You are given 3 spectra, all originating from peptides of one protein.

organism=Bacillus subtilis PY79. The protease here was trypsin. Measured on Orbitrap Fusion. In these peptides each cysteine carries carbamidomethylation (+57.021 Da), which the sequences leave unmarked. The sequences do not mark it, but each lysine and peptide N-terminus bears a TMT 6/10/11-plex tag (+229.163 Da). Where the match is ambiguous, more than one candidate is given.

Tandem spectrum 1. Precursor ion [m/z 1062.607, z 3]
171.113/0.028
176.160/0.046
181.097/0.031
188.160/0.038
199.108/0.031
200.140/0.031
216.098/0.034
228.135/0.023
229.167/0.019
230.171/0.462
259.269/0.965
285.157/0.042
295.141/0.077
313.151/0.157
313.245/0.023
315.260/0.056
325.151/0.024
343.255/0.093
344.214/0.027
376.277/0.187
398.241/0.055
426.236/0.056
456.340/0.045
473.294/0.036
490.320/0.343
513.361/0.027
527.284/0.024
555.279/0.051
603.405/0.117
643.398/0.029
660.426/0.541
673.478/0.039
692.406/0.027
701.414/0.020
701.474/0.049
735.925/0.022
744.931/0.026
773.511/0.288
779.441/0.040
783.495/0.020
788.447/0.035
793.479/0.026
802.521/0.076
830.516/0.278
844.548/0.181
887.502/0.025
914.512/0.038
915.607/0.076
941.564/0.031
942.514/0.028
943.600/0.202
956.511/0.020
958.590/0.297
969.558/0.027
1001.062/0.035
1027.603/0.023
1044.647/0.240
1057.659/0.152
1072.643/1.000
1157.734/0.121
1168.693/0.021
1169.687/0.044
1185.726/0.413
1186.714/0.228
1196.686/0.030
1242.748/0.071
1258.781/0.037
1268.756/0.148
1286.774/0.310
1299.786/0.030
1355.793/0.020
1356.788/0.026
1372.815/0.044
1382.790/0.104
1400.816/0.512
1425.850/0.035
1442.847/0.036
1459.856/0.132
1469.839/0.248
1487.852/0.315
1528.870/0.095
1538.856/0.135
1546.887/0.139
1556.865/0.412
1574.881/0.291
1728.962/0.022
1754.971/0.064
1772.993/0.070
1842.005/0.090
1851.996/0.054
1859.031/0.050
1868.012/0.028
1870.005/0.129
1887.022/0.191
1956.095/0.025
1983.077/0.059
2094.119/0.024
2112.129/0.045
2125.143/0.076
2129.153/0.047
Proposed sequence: NKELEITNSSPTNIEVNALGINK
Chance of being right: 99%
Matched peaks:
mz,ion
376.277,y1+
490.320,y2+
603.405,y3+
660.426,y4+
773.511,y5+
844.548,y6+
958.590,y7+
1057.659,y8+
1299.786,y10+
344.214,b1+
701.474,b2+
830.516,b3+
943.600,b4+
1072.643,b5+
1185.726,b6+
1286.774,b7+
1400.816,b8+
1487.852,b9+
1574.881,b10+
1772.993,b12+
1887.022,b13+
2129.153,b15+
473.294,y2-NH3+
643.398,y4-NH3+
941.564,y7-NH3+
1169.687,y9-NH3+
1168.693,b6-NH3+
1268.756,b7-H2O+
692.406,b8-NH3++
1469.839,b9-H2O+
1556.865,b10-H2O+
1754.971,b12-H2O+
1870.005,b13-NH3+
1983.077,b14-NH3+
2112.129,b15-NH3+
673.478,a2+
802.521,a3+
915.607,a4+
1044.647,a5+
1157.734,a6+
1258.781,a7+
1372.815,a8+
1459.856,a9+
1546.887,a10+
1859.031,a13+
171.113,LG internal
181.097,PT-H2O internal
199.108,PT internal
200.140,NI-CO internal
216.098,TN internal
228.135,NI internal
285.157,VNA internal
295.141,PTN-H2O internal
313.151,PTN internal
398.241,VNAL internal
426.236,PTNI internal
555.279,PTNIE internal
230.171,whole tag

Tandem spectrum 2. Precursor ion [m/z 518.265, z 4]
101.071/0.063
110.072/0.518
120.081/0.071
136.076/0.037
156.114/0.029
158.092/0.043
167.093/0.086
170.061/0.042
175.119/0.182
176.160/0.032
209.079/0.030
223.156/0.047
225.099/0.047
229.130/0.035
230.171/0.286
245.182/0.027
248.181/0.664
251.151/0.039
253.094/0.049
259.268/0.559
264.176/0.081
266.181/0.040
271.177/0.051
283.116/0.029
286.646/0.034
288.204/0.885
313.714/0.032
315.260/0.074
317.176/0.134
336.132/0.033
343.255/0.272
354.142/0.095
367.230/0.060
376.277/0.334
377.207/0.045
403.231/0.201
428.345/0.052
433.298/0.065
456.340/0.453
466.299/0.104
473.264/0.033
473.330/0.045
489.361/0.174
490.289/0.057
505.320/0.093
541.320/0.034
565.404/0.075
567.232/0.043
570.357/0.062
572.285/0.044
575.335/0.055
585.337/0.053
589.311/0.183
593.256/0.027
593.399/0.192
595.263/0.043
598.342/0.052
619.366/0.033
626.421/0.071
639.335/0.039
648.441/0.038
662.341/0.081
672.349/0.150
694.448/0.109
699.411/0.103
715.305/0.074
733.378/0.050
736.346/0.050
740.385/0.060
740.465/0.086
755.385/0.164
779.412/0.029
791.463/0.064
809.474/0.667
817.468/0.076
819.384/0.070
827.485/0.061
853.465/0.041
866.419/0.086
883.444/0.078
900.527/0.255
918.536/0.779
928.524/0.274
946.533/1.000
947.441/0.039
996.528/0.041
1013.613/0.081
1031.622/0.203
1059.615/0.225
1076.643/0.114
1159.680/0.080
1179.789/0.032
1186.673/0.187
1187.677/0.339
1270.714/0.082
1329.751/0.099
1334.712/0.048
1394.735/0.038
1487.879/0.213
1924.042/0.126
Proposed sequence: LLHTDHIQM[Oxidation]M[Oxidation]WDLR
Chance of being right: 99%
Matched peaks:
mz,ion
175.119,y1+
288.204,y2+
403.231,y3+
589.311,y4+
736.346,y5+
343.255,b1+
456.340,b2+
593.399,b3+
694.448,b4+
809.474,b5+
946.533,b6+
1059.615,b7+
1187.677,b8+
1334.712,b9+
158.092,y1-NH3+
271.177,y2-NH3+
572.285,y4-NH3+
286.646,y4-NH3++
672.349,y5-CH4SO+
819.384,y6-CH4SO+
947.441,y7-CH4SO+
791.463,b5-H2O+
928.524,b6-H2O+
585.337,b8-H2O++
1270.714,b9-CH4SO+
315.260,a1+
428.345,a2+
565.404,a3+
918.536,a6+
1031.622,a7+
1159.680,a8+
223.156,LH-CO internal
225.099,DH-CO internal
251.151,LH internal
253.094,DH internal
336.132,HTD-H2O internal
354.142,HTD internal
101.071,Imm-Q
110.072,Imm-H
230.171,whole tag

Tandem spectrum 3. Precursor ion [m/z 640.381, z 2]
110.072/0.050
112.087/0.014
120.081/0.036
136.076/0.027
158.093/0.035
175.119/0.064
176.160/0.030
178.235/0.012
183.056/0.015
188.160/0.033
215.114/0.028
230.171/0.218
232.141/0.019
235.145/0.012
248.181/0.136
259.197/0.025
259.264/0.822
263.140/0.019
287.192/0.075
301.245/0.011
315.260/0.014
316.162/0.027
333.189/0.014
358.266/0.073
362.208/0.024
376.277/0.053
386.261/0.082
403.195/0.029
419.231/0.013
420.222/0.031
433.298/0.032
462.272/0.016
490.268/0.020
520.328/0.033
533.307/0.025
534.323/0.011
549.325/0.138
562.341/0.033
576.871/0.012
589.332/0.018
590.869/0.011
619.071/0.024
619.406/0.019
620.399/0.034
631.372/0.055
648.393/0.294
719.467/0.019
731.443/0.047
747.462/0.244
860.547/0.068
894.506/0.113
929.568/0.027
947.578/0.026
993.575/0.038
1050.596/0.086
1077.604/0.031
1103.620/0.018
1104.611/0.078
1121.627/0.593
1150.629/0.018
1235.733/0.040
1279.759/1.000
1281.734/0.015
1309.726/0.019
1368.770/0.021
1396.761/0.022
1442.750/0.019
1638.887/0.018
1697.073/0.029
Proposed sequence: GVYVVISTGR
Chance of being right: 99%
Matched peaks:
mz,ion
175.119,y1+
232.141,y2+
333.189,y3+
420.222,y4+
533.307,y5+
731.443,y7+
894.506,y8+
993.575,y9+
287.192,b1+
386.261,b2+
549.325,b3+
648.393,b4+
747.462,b5+
860.547,b6+
947.578,b7+
158.093,y1-NH3+
215.114,y2-NH3+
316.162,y3-NH3+
403.195,y4-NH3+
929.568,b7-H2O+
259.197,a1+
358.266,a2+
620.399,a4+
719.467,a5+
1279.759,precursor+
362.208,VYV internal
112.087,Imm-R-NH3
136.076,Imm-Y
230.171,whole tag

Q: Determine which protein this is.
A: 5-amino-6-(5-phospho-D-ribitylamino)uracil phosphatase YcsE (ycsE, P42962).

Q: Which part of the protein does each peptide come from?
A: GVYVVISTGR (43-52), LLHTDHIQMMWDLR (90-103), NKELEITNSSPTNIEVNALGINK (155-177).

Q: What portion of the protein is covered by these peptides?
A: 47 of 249 residues covered (19%).